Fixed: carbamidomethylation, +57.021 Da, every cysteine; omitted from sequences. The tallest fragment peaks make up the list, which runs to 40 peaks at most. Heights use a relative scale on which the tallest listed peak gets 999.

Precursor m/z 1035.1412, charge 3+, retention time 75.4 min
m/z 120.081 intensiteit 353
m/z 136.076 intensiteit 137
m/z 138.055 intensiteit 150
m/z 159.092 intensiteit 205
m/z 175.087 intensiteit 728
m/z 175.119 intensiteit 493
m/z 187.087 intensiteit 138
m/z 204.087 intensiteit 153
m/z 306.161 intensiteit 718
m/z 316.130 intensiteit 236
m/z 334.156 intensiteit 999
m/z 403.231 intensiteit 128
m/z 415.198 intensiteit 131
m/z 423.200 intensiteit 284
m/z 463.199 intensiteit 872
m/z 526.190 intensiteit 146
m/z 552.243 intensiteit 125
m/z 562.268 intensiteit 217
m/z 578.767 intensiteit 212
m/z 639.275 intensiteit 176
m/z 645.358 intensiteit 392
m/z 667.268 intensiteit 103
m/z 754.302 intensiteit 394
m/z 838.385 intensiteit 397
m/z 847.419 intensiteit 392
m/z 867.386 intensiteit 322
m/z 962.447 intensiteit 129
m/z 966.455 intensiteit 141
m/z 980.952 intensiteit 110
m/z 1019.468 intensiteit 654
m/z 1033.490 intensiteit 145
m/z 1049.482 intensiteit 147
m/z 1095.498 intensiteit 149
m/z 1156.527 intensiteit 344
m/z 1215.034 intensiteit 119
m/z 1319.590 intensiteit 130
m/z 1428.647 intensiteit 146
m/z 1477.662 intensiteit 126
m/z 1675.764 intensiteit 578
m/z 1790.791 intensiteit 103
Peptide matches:
1. FWEVISDEHGIDPTGTYHGDSDLQ[Deamidated]LDR (confident, 98%)
Monoisotopic mass: 3102.3843 Da; Explained intensity: 75%; Cleavages seen: 17 of 26; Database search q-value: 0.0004; Protein: Tubulin beta-7 chain (P09244); Residues: 20-46; Organism: Gallus gallus
Annotation:
  120.081 imm F
  136.076 imm Y
  159.092 imm W
  175.119 y1+
  306.161 a2+
  316.130 int. WE
  334.156 b2+
  403.231 y3+
  415.198 int. WEV
  423.200 int. HGID
  463.199 b3+
  562.268 b4+
  578.767 y10++
  645.358 y5+
  838.385 y15++
  847.419 y7+
  962.447 y8+
  980.952 y18++
  1019.468 y9+
  1049.482 y19++
  1156.527 y10+
  1215.034 y22++
  1319.590 y11+
  1428.647 b12+
  1477.662 y13+
  1675.764 y15+
  1790.791 y16+

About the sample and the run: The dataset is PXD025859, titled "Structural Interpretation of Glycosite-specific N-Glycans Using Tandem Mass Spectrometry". Proteins reduced (DTT), alkylated (iodoacetamide), trypsin digested twice, desalted on C18/HLB; intact glycopeptides enriched by Oasis MAX and/or ZIC-HILIC in different orders; some treated with exoglycosidases; LC-MS/MS on Orbitrap Fusion Lumos with stepped collision energy. Sample details: organism: Mus musculus; material: brain; treatment: sialidase. Enzyme: trypsin. Fragmentation was carried out by HCD, with Orbitrap Fusion Lumos as the instrument.